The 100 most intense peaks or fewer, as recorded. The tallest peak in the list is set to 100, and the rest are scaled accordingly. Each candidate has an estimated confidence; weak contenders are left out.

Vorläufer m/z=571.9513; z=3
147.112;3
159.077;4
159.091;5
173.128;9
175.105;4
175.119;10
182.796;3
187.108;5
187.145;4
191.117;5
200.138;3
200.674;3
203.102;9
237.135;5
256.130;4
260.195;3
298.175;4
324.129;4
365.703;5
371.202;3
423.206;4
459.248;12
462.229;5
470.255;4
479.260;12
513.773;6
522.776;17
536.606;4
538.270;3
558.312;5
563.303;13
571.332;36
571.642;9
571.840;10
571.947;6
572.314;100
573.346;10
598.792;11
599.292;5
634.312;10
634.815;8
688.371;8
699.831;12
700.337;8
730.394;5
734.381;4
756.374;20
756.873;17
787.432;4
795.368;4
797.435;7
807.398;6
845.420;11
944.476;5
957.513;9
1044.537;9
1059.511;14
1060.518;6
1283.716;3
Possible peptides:
* TTLMAHDVDSALHFR: 0.99
Mods: none
Monoisotopic mass: 1712.8304 Da
Precursor mass error: +1.0 ppm
Cleavages seen: 10 of 14
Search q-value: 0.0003
Neutral mass: 1712.832 Da
Stretches of unproven order: D7-V8, S10-L12, H13-F14
Fragment assignments: 175.11 [a2] | 175.12 [y1] | 203.10 [b2] | 298.18 [b3-H2O] | 324.13 [int(AHD)] | 365.70 [y6++] | 459.25 [y3] | 538.27 [y14+++] | 571.95 [p+++] | 598.79 [y10++] | 599.29 [y10++ isotope] | 634.31 [y11++] | 634.82 [y11++ isotope] | 699.83 [y12++] | 700.34 [y12++ isotope] | 730.39 [y6] | 756.37 [y13++] | 756.87 [y13++ isotope] | 845.42 [y7] | 1059.51 [y9] | 1060.52 [y9 isotope]

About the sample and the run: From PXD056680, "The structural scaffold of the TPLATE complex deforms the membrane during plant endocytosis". In terms of species, the sample is from Arabidopsis thaliana. Digestion was done with trypsin.